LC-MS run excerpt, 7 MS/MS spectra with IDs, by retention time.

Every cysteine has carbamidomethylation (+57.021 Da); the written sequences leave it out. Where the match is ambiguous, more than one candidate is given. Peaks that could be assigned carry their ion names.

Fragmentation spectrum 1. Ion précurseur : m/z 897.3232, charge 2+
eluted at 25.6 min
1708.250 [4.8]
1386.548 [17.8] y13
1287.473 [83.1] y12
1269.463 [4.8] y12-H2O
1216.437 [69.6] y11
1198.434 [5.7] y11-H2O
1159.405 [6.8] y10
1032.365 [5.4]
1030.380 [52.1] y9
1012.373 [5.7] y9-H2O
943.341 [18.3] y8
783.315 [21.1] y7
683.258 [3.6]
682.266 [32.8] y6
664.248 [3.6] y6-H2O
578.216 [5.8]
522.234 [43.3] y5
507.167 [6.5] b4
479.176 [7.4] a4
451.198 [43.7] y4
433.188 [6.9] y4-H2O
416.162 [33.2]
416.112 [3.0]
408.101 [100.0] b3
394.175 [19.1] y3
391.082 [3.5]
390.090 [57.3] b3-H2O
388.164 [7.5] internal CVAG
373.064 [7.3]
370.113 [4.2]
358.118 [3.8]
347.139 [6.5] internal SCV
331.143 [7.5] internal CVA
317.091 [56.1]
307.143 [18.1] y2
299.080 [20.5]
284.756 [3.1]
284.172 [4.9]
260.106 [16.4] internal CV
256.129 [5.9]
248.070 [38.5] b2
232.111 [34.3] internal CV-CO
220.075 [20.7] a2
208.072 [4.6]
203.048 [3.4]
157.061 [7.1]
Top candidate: CSCVAGESCTCAGSCK (99%)

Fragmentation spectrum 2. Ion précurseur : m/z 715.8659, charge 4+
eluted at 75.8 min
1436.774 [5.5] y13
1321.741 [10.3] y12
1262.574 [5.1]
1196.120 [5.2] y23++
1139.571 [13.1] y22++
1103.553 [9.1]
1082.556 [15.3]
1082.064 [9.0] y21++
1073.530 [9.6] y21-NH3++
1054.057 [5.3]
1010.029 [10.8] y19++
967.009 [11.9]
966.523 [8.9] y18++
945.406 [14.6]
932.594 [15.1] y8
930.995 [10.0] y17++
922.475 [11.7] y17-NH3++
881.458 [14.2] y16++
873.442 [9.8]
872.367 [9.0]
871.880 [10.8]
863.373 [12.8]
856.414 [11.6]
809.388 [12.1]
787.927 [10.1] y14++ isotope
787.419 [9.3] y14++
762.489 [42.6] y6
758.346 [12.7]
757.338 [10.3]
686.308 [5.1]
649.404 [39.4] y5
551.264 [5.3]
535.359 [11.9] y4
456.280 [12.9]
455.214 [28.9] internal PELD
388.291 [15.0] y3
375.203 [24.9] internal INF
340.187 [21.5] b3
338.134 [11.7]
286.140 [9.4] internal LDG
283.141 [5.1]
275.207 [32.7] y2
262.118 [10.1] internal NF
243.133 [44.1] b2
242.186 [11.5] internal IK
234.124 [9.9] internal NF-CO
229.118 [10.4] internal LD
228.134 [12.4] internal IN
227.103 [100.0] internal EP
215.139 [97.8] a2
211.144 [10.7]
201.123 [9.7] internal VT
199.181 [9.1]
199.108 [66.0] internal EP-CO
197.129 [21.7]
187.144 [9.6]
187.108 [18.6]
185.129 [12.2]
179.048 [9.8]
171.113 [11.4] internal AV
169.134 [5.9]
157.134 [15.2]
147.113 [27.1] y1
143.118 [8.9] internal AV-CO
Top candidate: IEPELDGSSAVTSHDSSTNGLINFIKK selected as M+1 (99%)

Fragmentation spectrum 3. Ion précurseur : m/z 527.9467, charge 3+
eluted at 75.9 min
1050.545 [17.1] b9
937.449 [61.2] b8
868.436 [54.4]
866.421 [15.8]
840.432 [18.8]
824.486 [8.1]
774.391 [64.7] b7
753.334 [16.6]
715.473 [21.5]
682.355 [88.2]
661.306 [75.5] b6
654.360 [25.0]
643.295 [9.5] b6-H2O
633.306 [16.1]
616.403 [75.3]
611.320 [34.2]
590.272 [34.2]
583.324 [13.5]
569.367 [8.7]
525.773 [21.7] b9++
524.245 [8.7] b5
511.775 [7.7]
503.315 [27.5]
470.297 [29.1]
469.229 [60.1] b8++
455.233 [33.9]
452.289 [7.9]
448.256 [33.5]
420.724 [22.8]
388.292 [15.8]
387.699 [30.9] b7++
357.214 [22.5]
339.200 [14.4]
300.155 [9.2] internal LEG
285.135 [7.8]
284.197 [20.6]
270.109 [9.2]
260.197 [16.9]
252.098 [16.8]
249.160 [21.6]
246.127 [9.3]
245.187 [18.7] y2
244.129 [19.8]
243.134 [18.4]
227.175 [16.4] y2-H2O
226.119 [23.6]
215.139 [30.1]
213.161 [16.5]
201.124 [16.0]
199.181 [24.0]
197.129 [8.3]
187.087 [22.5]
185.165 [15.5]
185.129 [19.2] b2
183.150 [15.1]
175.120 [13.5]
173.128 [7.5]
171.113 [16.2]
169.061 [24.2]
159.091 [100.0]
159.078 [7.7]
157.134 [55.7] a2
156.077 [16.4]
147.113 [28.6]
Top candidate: ALSDHHIYLEGTLL (99%)

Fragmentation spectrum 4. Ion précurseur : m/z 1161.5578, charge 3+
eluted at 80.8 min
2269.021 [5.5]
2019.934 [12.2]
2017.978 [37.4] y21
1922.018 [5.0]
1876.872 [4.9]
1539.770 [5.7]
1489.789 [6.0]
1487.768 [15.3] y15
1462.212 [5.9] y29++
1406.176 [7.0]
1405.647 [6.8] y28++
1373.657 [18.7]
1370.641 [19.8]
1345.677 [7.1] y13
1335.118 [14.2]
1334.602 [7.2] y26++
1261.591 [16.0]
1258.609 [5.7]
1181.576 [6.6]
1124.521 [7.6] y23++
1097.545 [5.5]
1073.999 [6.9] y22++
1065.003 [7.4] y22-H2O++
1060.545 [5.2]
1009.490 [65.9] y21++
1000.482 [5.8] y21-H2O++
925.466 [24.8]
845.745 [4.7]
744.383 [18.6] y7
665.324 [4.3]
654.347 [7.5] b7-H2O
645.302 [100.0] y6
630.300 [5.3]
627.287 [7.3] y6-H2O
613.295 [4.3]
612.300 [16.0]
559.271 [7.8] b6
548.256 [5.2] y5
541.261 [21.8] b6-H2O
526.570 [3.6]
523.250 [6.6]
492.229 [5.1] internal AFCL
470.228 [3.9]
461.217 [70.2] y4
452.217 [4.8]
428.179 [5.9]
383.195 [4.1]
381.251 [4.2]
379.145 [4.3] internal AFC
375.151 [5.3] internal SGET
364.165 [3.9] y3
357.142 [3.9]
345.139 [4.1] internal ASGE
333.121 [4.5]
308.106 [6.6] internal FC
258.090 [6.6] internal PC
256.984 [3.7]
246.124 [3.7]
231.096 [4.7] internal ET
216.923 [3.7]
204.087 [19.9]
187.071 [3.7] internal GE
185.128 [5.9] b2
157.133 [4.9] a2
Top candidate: LASGETIAAFCLTEPSSGSDAASIRSSAVPSPCGK selected as M+1 (90%)

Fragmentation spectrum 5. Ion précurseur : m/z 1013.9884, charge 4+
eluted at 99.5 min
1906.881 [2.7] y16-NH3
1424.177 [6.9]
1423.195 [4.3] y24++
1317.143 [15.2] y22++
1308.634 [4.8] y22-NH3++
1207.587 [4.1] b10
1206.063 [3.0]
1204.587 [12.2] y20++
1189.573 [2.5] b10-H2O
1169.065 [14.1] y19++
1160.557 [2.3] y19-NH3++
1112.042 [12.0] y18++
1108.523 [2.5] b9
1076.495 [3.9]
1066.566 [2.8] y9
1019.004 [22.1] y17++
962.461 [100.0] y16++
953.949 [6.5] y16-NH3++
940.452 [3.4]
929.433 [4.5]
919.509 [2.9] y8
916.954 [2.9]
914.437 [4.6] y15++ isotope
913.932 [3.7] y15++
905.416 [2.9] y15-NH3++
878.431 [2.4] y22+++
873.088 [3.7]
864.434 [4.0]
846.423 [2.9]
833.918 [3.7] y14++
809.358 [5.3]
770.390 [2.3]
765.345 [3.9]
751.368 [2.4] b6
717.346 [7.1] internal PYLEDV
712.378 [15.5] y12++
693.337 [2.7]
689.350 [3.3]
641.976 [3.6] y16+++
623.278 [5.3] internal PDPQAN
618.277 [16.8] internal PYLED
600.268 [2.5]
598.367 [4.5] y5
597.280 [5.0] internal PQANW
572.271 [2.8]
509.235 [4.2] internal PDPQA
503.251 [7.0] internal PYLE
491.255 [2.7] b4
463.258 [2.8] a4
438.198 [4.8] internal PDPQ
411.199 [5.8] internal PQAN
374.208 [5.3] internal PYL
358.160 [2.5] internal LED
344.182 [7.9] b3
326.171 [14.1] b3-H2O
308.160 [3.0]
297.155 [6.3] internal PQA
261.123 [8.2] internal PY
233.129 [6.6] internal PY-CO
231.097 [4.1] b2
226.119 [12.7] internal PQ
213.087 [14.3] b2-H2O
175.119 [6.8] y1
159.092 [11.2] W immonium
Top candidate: ETIFPYLEDVPDPQANWIPCQDSNRFGYTPVQVR selected as M+1 (99%)

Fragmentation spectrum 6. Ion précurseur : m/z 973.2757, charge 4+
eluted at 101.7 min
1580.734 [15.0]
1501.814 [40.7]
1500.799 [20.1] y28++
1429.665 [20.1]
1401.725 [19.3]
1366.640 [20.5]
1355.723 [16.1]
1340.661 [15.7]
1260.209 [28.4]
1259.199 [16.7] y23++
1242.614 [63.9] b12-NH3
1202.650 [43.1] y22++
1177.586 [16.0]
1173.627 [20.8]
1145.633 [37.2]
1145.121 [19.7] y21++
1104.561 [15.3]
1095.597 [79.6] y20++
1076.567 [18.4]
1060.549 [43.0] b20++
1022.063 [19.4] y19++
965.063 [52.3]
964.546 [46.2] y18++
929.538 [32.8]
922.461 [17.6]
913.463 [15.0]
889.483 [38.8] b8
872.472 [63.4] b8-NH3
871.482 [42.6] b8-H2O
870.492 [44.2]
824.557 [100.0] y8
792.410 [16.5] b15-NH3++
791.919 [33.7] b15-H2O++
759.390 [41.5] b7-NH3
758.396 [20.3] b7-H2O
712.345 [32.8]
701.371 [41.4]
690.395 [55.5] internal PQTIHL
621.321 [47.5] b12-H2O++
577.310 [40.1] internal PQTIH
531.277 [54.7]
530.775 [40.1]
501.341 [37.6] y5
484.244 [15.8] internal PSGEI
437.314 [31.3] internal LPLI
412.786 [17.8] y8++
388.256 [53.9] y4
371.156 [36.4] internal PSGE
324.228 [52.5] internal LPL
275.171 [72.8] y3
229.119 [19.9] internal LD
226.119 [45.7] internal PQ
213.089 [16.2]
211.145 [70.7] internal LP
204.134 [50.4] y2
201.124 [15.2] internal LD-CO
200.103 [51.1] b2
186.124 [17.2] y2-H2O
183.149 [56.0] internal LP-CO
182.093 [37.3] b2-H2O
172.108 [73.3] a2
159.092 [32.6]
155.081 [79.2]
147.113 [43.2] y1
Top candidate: QAPQTIHLPSGEILDVFDASERYQQAGLPLIILAGK selected as M+1 (90%)

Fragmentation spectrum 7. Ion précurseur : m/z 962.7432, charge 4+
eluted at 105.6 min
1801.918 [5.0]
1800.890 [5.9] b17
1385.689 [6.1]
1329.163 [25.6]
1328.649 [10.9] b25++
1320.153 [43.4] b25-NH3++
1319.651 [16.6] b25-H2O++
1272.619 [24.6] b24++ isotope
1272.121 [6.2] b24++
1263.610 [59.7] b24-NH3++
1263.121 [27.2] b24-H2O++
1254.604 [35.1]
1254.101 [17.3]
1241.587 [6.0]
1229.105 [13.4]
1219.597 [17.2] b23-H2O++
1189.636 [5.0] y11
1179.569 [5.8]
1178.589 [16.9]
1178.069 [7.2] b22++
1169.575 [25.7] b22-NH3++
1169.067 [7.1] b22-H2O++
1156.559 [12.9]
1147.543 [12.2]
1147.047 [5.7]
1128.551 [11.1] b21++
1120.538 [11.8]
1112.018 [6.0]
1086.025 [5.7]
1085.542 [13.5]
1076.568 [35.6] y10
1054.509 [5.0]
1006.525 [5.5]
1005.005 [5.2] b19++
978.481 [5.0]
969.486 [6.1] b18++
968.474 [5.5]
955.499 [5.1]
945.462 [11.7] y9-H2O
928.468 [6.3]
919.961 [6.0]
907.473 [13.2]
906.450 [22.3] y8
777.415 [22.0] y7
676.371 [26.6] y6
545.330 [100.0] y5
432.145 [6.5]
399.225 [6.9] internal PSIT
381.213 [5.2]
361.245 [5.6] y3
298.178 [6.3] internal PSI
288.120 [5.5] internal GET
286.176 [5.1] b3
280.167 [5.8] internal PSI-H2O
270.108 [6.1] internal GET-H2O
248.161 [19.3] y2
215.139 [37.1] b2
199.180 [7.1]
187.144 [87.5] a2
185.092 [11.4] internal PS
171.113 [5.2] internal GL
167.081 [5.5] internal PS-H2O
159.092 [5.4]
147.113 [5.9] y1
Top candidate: TLADAEGDVFRGLQVVEHACSVTSLILGETMPSITK selected as M+3 (90%)

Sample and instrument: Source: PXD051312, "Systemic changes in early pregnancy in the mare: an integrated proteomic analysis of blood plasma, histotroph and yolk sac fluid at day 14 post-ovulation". Organism(s): Equus caballus. The study examines systemic proteome changes in early equine pregnancy by comparing blood plasma from pregnant and non-pregnant Thoroughbred mares at day 14 after ovulation. Plasma results were aligned with proteomes of uterine fluid (histotroph) and conceptus yolk sac fluid from 14-day pregnant mares. The proteins had been digested by trypsin. The technique used to fragment the peptides was HCD.